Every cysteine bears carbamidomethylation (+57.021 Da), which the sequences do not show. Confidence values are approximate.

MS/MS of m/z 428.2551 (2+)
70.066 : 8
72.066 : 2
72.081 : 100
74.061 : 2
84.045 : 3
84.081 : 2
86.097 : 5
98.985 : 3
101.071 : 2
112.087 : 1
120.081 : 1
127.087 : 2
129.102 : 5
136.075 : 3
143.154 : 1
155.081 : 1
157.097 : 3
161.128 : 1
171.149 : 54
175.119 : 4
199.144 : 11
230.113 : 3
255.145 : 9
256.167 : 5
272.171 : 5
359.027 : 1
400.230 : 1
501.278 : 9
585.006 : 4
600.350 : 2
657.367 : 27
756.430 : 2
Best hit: VVGVTQPR (high, 99%)
Mods: none; Molecular formula: C37H66N12O11; Theoretical neutral mass: 854.4974 Da; Mass error: -2.0 ppm; Bond coverage: 7 of 7; Taxon: Homo sapiens; Neutral mass: 854.496 Da
Ions assigned: immonium P = 70.066; immonium V = 72.081; immonium T = 74.061; immonium Q-NH3 = 84.045; immonium Q = 101.071; immonium R-NH3 = 112.087; VG-CO internal = 129.102; VG internal = 157.097; a2 = 171.149; y1 = 175.119; b2 = 199.144; TQ internal = 230.113; y2-NH3 = 255.145; b3 = 256.167; y2 = 272.171; y3 = 400.230; y4 = 501.278; y5 = 600.350; y6 = 657.367; y7 = 756.430

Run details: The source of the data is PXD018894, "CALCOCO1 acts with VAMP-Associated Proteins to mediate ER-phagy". Derived from Homo sapiens. The sample was digested using trypsin. Mass spectrometer Q Exactive, fragmentation HCD.